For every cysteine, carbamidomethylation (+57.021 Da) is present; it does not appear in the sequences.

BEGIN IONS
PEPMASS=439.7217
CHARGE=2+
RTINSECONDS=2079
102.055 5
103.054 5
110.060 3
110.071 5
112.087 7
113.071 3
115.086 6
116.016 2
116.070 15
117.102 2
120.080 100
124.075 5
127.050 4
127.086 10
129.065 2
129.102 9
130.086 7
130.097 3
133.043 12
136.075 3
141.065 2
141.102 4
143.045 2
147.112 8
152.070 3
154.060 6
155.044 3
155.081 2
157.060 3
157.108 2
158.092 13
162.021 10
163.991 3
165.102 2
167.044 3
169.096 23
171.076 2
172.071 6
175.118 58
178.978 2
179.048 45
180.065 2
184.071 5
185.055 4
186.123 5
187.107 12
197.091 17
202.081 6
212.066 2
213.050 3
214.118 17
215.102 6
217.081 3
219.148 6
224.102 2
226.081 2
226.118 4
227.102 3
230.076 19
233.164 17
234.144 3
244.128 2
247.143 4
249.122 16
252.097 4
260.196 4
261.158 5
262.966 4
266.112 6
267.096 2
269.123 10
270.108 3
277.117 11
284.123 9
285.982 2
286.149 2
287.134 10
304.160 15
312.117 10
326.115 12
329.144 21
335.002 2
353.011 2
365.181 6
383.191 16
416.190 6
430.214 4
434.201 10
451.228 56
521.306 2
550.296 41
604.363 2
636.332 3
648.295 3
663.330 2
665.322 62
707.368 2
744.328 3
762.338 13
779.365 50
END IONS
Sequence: VNDVFER, very strong, 99%
Modified residues: none
Calculated monoisotopic mass: 877.4294 Da
Precursor error: -0.6 ppm
Explained intensity: 61%
Precursor neutral mass: 877.429 Da
Cleavage: one end was not made by the enzyme
Order not fixed by the main ion series: none
What each peak is: 120.080 immonium F | 665.322 y5 | 175.118 y1 | 451.228 y3 | 779.365 y6 | 550.296 y4 | 329.144 b3 | 230.076 internal ND | 214.118 b2 | 197.091 b2-NH3 | 249.122 internal FE-CO | 304.160 y2 | 762.338 y6-NH3 | 158.092 y1-NH3 | 187.107 internal DV-CO | 277.117 internal FE | 312.117 b3-NH3 | 434.201 y3-NH3 | 287.134 y2-NH3 | 112.087 immonium R-NH3 | 215.102 internal DV | 219.148 internal VF-CO | 202.081 internal ND-CO | 186.123 a2 | 102.055 immonium E | 247.143 internal VF | 648.295 y5-NH3 | 286.149 y2-H2O | 157.108 y1-H2O

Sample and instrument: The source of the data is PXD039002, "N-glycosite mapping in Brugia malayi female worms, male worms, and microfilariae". The specimen is from Brugia malayi. Conditions of this sample: material: microfilariae; time: microfilariae; treatment: PNGase F deglycosylation in 18O water; extract: total tryptic peptides (no enrichment). Cleaved with trypsin. Note that the data were acquired on Q Exactive with HCD fragmentation.